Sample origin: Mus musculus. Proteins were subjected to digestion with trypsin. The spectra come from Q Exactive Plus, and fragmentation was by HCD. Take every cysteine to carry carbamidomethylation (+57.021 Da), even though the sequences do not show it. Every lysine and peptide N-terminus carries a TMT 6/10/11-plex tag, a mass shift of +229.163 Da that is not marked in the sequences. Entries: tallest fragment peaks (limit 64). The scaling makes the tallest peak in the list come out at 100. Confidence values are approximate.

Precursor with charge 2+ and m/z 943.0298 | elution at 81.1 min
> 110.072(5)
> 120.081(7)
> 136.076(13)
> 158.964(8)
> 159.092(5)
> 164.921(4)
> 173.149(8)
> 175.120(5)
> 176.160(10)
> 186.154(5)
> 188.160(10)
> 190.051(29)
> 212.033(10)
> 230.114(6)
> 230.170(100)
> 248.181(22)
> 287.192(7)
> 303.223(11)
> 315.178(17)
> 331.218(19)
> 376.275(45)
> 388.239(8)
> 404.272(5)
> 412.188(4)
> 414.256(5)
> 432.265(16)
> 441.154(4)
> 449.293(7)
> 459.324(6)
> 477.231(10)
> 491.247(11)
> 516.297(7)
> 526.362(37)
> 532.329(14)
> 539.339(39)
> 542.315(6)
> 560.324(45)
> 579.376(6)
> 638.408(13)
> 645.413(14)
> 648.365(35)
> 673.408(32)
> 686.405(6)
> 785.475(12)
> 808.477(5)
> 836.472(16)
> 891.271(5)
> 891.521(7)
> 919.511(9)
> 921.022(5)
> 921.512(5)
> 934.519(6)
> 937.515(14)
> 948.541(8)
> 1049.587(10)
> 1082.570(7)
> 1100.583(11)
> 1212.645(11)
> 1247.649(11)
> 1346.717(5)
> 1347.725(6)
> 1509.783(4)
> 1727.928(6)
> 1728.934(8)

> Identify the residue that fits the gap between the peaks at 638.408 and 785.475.
A residue mass of 147.068, that of phenylalanine (F), matches the observed gap of 147.067.

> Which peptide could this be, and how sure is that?
TTQIYTYFVYK, 99%

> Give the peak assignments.
imm(F): 120.081
imm(Y): 136.076
internal TQ: 230.114
tag ion: 230.170
a1: 303.223
b1: 331.218
y1: 376.275
a2: 404.272
internal TYF: 412.188
b2-H2O: 414.256
b2: 432.265
y6-H2O²⁺: 516.297
a3: 532.329
y2: 539.339
b3-H2O: 542.315
b3: 560.324
y3: 638.408
a4: 645.413
b4: 673.408
y4: 785.475
a5: 808.477
b5: 836.472
b6-H2O: 919.511
parent-NH3²⁺: 934.519
b6: 937.515
y5: 948.541
y6: 1049.587
b7-H2O: 1082.570
b7: 1100.583
y7: 1212.645
b8: 1247.649
b9: 1346.717
b9+i: 1347.725
b10: 1509.783